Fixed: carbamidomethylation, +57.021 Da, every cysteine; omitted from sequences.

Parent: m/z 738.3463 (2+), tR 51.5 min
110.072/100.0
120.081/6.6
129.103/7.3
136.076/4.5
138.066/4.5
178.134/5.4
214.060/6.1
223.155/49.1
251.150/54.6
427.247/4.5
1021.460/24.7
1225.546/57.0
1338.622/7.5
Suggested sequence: HLGFPFRSEDAQ[+0.9840]A
Reliability: favoured
Could also be: none
Observed mass: 1474.678 Da
Identified fragments:
110.072 Imm-H
120.081 Imm-F
223.155 a2
251.150 b2
1021.460 y9
1225.546 y11
1338.622 y12

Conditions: Taxonomy: Microbacterium sp. Recorded for this sample: strain: HG3. enzyme=trypsin. Instrument: Q Exactive HF.